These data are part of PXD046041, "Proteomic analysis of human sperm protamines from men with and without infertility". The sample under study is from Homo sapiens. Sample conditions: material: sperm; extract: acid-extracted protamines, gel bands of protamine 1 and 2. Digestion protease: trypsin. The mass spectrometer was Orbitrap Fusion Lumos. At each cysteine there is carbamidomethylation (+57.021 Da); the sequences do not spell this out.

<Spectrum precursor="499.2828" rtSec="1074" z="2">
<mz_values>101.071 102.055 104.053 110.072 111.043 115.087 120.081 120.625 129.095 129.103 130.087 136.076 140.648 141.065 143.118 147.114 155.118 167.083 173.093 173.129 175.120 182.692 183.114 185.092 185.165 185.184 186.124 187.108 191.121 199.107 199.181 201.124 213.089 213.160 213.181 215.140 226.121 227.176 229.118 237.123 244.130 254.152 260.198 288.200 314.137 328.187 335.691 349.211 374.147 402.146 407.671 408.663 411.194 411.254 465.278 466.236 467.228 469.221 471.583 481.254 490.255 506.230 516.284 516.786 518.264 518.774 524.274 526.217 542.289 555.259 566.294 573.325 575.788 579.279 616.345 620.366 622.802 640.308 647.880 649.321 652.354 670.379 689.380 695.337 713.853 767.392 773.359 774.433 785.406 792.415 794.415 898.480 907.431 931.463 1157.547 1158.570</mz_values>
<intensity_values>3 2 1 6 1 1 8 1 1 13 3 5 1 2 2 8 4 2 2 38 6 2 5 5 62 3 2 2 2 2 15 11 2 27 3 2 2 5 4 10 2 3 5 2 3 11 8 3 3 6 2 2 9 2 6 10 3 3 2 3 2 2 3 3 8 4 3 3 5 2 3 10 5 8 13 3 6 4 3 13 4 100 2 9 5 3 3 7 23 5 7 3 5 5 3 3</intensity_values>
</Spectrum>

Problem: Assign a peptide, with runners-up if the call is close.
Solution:
  VLDPPTDLK (99%)

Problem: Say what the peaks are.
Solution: 670.379 y6, 185.165 a2, 213.160 b2, 785.406 y7, 129.103 y1-H2O, 328.187 b3, 201.124 internal-LD-CO, 573.325 y5, 335.691 y6(2+), 147.114 y1, 260.198 y2, 185.092 internal-DP-CO, 229.118 internal-LD, 130.087 y1-NH3, 767.392 y7-H2O, 524.274 internal-PPTDL, 314.137 internal-PTD, 199.107 internal-PT, 213.089 internal-DP

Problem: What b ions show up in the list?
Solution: b2 and b3.